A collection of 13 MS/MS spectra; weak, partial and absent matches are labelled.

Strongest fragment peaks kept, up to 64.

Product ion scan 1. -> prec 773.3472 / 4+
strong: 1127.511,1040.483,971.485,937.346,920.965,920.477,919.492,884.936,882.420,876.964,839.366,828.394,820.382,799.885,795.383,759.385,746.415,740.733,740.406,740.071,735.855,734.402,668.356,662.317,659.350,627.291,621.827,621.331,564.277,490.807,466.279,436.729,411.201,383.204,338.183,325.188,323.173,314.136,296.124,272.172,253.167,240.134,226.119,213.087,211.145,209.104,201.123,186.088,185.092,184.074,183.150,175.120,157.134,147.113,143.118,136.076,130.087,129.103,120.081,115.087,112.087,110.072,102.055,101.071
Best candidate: not identified

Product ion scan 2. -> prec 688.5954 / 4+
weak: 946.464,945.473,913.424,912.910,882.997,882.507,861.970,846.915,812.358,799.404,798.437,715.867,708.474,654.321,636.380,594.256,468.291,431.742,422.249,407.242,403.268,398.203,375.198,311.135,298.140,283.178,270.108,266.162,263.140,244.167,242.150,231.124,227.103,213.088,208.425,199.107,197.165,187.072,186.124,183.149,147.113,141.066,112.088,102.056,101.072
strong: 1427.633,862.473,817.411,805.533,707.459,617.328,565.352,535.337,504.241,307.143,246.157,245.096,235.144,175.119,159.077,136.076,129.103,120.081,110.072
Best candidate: none found

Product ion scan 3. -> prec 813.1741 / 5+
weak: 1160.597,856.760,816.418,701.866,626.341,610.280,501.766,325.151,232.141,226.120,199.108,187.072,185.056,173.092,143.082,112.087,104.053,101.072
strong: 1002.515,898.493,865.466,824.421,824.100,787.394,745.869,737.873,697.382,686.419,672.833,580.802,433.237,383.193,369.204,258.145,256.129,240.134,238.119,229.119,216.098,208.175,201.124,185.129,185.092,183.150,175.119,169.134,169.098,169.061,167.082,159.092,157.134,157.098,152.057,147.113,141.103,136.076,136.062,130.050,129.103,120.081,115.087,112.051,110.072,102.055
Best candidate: none found

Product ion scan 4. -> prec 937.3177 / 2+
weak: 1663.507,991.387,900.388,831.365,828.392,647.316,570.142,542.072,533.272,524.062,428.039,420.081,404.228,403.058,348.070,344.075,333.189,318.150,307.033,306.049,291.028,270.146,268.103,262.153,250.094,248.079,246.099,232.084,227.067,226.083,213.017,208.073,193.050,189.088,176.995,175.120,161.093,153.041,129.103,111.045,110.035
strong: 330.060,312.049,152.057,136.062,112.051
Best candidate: none found

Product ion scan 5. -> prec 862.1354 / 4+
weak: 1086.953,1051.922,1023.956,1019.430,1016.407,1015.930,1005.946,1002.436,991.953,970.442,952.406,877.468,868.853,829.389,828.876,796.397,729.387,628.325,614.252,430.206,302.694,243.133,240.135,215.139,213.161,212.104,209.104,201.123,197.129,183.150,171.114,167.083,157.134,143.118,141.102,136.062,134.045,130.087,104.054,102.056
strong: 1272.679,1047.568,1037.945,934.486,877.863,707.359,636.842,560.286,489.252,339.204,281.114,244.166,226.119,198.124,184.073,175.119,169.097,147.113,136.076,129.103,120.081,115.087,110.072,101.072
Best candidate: unknown

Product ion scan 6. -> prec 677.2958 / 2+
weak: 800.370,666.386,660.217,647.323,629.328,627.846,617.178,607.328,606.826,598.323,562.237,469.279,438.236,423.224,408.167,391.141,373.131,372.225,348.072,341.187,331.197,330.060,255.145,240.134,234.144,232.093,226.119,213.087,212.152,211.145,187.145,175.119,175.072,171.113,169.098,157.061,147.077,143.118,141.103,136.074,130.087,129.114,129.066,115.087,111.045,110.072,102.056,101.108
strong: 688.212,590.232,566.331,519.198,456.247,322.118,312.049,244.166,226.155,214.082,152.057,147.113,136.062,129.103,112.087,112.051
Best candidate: none found

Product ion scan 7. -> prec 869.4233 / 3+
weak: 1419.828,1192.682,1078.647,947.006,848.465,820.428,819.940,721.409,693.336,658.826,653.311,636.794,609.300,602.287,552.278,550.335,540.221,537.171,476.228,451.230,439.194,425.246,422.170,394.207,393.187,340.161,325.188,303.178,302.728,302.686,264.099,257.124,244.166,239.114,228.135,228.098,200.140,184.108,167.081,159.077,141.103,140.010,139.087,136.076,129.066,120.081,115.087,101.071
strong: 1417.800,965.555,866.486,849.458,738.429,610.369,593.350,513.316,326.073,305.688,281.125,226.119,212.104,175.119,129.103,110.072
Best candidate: TGS(ph)PNLGPTHM(ox)PQNLVQQPPIQR [95%]
Formula: C108H177N34O37PS
Assignments: 101.071 (Imm-Q); 110.072 (Imm-H); 159.077 (b2); 175.119 (y1); 184.108 (int(PN-28)); 200.140 (int(NL-28)); 212.104 (int(PN)); 226.119 (int(PQ)); 228.098 (b3-98); 228.135 (int(NL)); 239.114 (int(TH)); 257.124 (int(QQ)); 303.178 (y2); 305.688 (y5^2+); 325.188 (int(PNL)); 326.073 (b3); 340.161 (int(PQN)); 393.187 (int(GPTH)); 439.194 (b5-98); 451.230 (int(QQPP)); 513.316 (y4); 537.171 (b5); 552.278 (b6-98); 609.300 (b7-98); 610.369 (y5); 738.429 (y6); 849.458 (y7-17); 866.486 (y7); 965.555 (y8); 1078.647 (y9); 1192.682 (y10); 1417.800 (y12)

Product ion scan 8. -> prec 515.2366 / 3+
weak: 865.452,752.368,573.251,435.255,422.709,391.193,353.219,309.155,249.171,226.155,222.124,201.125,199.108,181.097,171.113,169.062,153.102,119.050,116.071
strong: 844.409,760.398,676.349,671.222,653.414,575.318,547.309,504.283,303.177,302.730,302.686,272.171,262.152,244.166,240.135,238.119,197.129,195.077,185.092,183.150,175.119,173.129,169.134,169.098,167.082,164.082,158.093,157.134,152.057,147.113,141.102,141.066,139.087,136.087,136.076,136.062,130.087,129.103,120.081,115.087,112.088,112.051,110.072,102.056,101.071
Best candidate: none found

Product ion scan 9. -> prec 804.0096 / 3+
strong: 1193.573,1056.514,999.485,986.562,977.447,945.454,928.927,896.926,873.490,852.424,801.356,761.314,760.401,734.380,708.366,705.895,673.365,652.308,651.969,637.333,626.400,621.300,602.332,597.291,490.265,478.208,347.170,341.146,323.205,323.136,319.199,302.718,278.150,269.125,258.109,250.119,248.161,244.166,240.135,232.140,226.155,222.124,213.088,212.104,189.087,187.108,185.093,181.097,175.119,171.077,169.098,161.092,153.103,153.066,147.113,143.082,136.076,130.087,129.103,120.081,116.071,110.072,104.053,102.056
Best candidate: STST(ph)PPSM(ox)FGQHGFGSAFGNATK [40%] or STS(ph)TPPSM(ox)FGQHGFGSAFGNATK [30%] or S(ph)TSTPPSM(ox)FGQHGFGSAFGNATK [15%] or ST(ph)STPPSM(ox)FGQHGFGSAFGNATK [5%]
Positional isomers that this scan does not fully resolve.
Assignments, taking the likeliest candidate: 104.053 (Imm-M); 110.072 (Imm-H); 116.071 (y2-17^2+); 120.081 (Imm-F); 129.103 (y1-18); 130.087 (y1-17); 147.113 (y1); 161.092 (a2); 171.077 (b2-18); 185.093 (int(PS)); 189.087 (b2); 248.161 (y2); 258.109 (b3-18); 319.199 (y3); 490.265 (y5); 597.291 (y12^2+); 637.333 (y6); 652.308 (y13-18^2+); 708.366 (y7); 852.424 (y9); 896.926 (y18-64^2+); 928.927 (y18^2+); 945.454 (y19-64^2+); 977.447 (y19^2+); 999.485 (y10); 1056.514 (y11); 1193.573 (y12)

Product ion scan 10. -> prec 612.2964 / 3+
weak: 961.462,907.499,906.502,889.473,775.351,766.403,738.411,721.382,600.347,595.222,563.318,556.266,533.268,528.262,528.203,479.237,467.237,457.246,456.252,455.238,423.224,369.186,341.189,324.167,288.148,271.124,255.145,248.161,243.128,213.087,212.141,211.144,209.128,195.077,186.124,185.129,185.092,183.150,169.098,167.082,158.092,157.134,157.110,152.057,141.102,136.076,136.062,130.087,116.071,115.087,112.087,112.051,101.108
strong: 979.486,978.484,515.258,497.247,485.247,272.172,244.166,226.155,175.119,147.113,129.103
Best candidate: unidentified

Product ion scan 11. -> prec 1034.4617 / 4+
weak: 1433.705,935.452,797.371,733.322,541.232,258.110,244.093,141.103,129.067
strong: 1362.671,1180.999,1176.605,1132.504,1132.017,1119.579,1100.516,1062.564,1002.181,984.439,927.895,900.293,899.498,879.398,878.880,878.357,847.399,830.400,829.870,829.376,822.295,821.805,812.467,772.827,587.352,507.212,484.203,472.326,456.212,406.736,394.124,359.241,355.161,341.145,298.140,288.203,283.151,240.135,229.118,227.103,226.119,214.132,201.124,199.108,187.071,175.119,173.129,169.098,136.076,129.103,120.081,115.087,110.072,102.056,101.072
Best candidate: RGS(ph)M(ox)EGADLEEFSHLVLYDDIPEAGEGGYSPQDLALR via the M+2 peak [90%]
Formula: C175H267N46O66PS
Assignments: 101.072 (Imm-Q); 102.056 (Imm-E); 110.072 (Imm-H); 120.081 (Imm-F); 129.067 (int(GA)); 136.076 (Imm-Y); 175.119 (y1); 187.071 (int(EG)); 199.108 (int(PE-28)); 201.124 (int(DL-28)); 214.132 (b2); 226.119 (int(PQ)); 227.103 (int(PE)); 229.118 (int(DL)); 244.093 (int(QD)); 258.110 (int(EGA)); 283.151 (b3-98); 288.203 (y2); 298.140 (int(PEA)); 341.145 (int(PQD)); 355.161 (int(PEAG)); 359.241 (y3); 394.124 (int(YDD)); 406.736 (y7^2+); 472.326 (y4); 484.203 (int(PEAGE)); 507.212 (int(LYDD)); 541.232 (int(PEAGEG)); 587.352 (y5); 772.827 (b14-98^2+); 812.467 (y7); 821.805 (b14^2+); 822.295 (b14^2+ isotope); 829.376 (b15-98^2+); 829.870 (b15-98^2+ isotope); 830.400 (y16^2+); 878.357 (b15^2+); 899.498 (y8); 900.293 (b8); 927.895 (b16^2+); 935.452 (b17-98^2+); 984.439 (b17^2+); 1062.564 (y9); 1119.579 (y10); 1132.017 (b20-98^2+); 1132.504 (b20-98^2+ isotope); 1176.605 (y11); 1180.999 (b20^2+); 1362.671 (y13); 1433.705 (y14)

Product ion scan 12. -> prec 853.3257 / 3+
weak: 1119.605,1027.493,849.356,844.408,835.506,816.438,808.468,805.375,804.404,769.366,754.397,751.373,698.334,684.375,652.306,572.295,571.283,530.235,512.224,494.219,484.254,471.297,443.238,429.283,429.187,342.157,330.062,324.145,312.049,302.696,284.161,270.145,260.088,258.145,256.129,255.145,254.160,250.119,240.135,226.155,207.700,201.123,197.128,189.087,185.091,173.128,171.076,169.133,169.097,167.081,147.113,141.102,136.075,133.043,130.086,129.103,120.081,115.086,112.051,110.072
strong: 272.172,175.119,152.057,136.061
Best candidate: GFHSTPAASGDEDS(ph)DC(cam)C(cam)LSPDPR [80%] or GFHSTPAAS(ph)GDEDSDC(cam)C(cam)LSPDPR [20%]
Positional isomers that this scan does not fully resolve.
Assignments, taking the likeliest candidate: 110.072 (Imm-H); 120.081 (Imm-F); 133.043 (Imm-C(cam)); 141.102 (int(PA-28)); 167.081 (int(SP-18)); 169.097 (int(PA)); 171.076 (int(ST-18)); 173.128 (int(LS-28)); 175.119 (y1); 185.091 (int(SP)); 189.087 (int(ST)); 201.123 (int(LS)); 240.135 (int(PAA)); 254.160 (y2-18); 255.145 (y2-17); 260.088 (int(SGD)); 270.145 (int(TPA)); 272.172 (y2); 324.145 (b3-18); 342.157 (b3); 429.187 (b4); 484.254 (y4); 512.224 (b5-18); 530.235 (b5); 571.283 (y5); 572.295 (y5 isotope); 684.375 (y6); 698.334 (b7); 769.366 (b8); 844.408 (y7)

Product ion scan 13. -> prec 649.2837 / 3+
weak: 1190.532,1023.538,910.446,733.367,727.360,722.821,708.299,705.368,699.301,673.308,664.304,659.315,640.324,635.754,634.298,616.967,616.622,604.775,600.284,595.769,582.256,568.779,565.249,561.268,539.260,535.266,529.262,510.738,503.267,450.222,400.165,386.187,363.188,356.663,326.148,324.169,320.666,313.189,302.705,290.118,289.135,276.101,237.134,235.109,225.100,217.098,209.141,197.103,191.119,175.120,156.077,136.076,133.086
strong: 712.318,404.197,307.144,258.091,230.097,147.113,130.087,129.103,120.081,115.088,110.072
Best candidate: FDHSRS(ph)PPNTSHVPC(cam)K [90%] or FDHS(ph)RSPPNTSHVPC(cam)K [5%]
Positional isomers that this scan does not fully resolve.
Formula: C79H121N26O28PS
Assignments, taking the likeliest candidate: 110.072 (Imm-H); 120.081 (Imm-F); 129.103 (y1-18); 130.087 (y1-17); 147.113 (y1); 197.103 (int(HS-28)); 209.141 (int(HV-28)); 225.100 (int(HS)); 230.097 (int(PC(cam)-28)); 235.109 (a2); 237.134 (int(HV)); 258.091 (int(PC(cam))); 289.135 (y2-18); 290.118 (y2-17); 307.144 (y2); 320.666 (y5^2+); 324.169 (int(SHV)); 326.148 (int(TSH)); 356.663 (b6-98^2+); 386.187 (y3-18); 400.165 (b3); 404.197 (y3); 503.267 (y4); 510.738 (b9-98^2+); 568.779 (y10^2+); 604.775 (b11-98^2+); 616.622 (prec-98^3+); 616.967 (prec-98^3+ isotope); 634.298 (int(PPNTSH)); 640.324 (y5); 673.308 (b12-98^2+); 712.318 (b6-98); 727.360 (y6)

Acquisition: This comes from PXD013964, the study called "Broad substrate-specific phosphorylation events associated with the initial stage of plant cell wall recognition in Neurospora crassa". This one is from Neurospora crassa. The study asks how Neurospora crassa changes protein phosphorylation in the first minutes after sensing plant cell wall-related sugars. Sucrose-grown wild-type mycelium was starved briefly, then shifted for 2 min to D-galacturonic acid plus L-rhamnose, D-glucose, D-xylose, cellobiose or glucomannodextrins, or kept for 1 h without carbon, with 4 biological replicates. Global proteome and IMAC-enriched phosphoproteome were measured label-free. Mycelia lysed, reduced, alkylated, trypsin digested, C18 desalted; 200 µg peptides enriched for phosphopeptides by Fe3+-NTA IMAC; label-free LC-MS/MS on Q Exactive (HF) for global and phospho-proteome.